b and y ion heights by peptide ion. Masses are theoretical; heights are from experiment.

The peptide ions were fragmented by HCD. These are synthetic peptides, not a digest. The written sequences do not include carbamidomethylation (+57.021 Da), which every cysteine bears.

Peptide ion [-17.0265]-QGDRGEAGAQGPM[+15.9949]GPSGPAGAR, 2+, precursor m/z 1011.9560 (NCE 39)
175.119(100%) (y1)
246.156(12%) (y2)
284.088(10%) (b3)
303.178(30%) (y3)
374.215(8%) (y4)
440.189(46%) (b4)
471.267(38%) (y5)
497.210(15%) (b5)
505.718(12%) (b11^2)
528.289(66%) (y6)
615.321(9%) (y7)
626.253(56%) (b6)
697.290(15%) (b7)
712.374(53%) (y8)
754.311(21%) (b8)
769.395(89%) (y9)
825.349(40%) (b9)
953.407(68%) (b10)
1010.429(64%) (b11)
1070.505(9%) (y12)

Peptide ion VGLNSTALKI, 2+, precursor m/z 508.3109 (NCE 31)
132.102(24%) (y1)
157.097(24%) (b2)
260.197(41%) (y2)
270.181(16%) (b3)
373.281(10%) (y3)
384.224(10%) (b4)
430.266(6%) (y8^2)
444.318(14%) (y4)
545.366(14%) (y5)
632.398(33%) (y6)
643.341(4%) (b7)
746.441(63%) (y7)
756.425(6%) (b8)
859.525(27%) (y8)
916.546(100%) (y9)

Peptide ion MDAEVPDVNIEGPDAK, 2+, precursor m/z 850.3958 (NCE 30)
218.150(2%) (y2)
247.075(12%) (b2)
318.112(15%) (b3)
430.230(2%) (y4)
447.154(32%) (b4)
487.251(13%) (y5)
546.223(8%) (b5)
577.788(9%) (y11^2)
616.294(7%) (y6)
627.322(3%) (y12^2)
729.378(3%) (y7)
843.421(6%) (y8)
942.489(6%) (y9)
1057.516(3%) (y10)
1154.569(100%) (y11)
1253.637(7%) (y12)
1382.680(2%) (y13)

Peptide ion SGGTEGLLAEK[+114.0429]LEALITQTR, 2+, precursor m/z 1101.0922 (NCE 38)
145.061(2%) (b2)
175.119(13%) (y1)
202.082(7%) (b3)
276.167(7%) (y2)
303.130(8%) (b4)
404.225(13%) (y3)
432.173(3%) (b5)
489.194(10%) (b6)
505.273(42%) (y4)
602.278(15%) (b7)
618.357(25%) (y5)
715.362(7%) (b8)
731.441(24%) (y6)
786.399(3%) (b9)
802.478(51%) (y7)
915.442(2%) (b10)
931.521(58%) (y8)
1044.605(63%) (y9)
1286.743(50%) (y10)
1415.785(59%) (y11)
1486.822(100%) (y12)
1599.906(50%) (y13)
1712.990(4%) (y14)
1770.012(11%) (y15)

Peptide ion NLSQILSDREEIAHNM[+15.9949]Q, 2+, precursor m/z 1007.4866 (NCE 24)
408.155(75%) (y3)
545.214(100%) (y4)
616.251(100%) (y5)
729.335(50%) (y6)
860.934(75%) (b15^2)
893.923(50%) (y15^2)
934.452(100%) (b16^2)
1143.521(25%) (y9)
1285.638(25%) (b11)
1398.722(50%) (b12)
1469.759(75%) (b13)
1606.818(50%) (b14)

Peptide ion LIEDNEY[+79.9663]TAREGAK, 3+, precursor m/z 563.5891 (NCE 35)
147.113(58%) (y1)
218.150(23%) (y2)
227.175(57%) (b2)
275.171(45%) (y3)
366.704(3%) (y7^2)
404.214(30%) (y4)
488.218(26%) (y8^2)
552.740(34%) (y9^2)
560.315(33%) (y5)
609.761(83%) (y10^2)
631.352(48%) (y6)
667.275(76%) (y11^2)
731.796(87%) (y12^2)
732.400(100%) (y7)
788.338(25%) (y13^2)
975.430(79%) (y8)
1104.472(25%) (y9)
1218.515(17%) (y10)
1333.542(12%) (y11)

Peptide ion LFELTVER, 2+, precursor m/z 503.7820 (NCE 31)
175.119(10%) (y1)
261.160(28%) (b2)
304.162(4%) (y2)
390.202(10%) (b3)
403.230(8%) (y3)
447.240(1%) (y7^2)
503.286(1%) (b4)
504.278(35%) (y4)
617.362(41%) (y5)
746.404(100%) (y6)
893.473(25%) (y7)